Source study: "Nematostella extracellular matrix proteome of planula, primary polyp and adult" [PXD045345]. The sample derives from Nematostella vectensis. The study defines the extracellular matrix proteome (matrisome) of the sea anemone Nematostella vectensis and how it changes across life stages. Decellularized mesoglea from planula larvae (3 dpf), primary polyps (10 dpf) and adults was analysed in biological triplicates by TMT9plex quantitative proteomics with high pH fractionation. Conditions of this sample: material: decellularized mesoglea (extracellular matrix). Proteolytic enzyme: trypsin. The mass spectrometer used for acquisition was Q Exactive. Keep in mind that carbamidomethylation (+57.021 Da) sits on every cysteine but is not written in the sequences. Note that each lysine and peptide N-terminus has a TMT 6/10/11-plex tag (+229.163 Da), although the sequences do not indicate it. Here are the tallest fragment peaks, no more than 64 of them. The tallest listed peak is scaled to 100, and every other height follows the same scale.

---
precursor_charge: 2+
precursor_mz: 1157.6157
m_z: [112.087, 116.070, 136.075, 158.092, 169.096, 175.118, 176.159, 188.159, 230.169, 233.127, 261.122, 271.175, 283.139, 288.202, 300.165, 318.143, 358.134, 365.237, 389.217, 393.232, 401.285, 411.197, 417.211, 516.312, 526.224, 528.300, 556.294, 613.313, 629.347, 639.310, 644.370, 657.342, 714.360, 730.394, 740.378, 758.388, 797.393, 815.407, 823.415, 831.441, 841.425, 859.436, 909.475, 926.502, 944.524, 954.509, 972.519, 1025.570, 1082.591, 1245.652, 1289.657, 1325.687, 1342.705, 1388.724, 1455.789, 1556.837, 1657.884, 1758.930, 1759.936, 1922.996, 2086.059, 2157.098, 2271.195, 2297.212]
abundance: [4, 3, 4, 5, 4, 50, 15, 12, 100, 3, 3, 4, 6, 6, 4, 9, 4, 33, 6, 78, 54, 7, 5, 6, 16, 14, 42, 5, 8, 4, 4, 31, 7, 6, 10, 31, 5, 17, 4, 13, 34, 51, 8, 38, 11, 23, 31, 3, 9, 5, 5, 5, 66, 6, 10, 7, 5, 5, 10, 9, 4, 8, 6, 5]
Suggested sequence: YYTTTLPYGVPANQDLLR [confident, 99%]
PTMs: only the fixed ones; Monoisotopic mass: 2313.2208 Da; Error: -1.7 ppm; Intensity explained: 88%; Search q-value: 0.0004; Residues the ladder does not order: P11-N13
Assignments:
  112.09 R-NH3 immonium
  136.08 Y immonium
  158.09 y1-NH3
  169.10 int. PA
  175.12 y1
  230.17 cleaved tag
  233.13 int. PY-CO
  261.12 int. PY
  271.18 y2-NH3
  283.14 int. PAN
  288.20 y2
  318.14 int. PYG
  358.13 int. NQD
  365.24 a1
  393.23 b1
  401.29 y3
  411.20 int. PANQ
  417.21 int. PYGV
  516.31 y4
  526.22 int. PANQD
  528.30 a2
  556.29 b2
  629.35 a3
  639.31 int. PANQDL
  644.37 y5
  657.34 b3
  730.39 a4
  740.38 b4-H2O
  758.39 b4
  831.44 a5
  841.43 b5-H2O
  859.44 b5
  909.48 y8-NH3
  926.50 y8
  944.52 a6
  954.51 b6-H2O
  972.52 b6
  1025.57 y9
  1082.59 y10
  1245.65 y11
  1289.66 b9
  1325.69 y12-NH3
  1342.71 y12
  1388.72 b10
  1455.79 y13
  1657.88 y15
  1758.93 y16
  1759.94 y16 isotope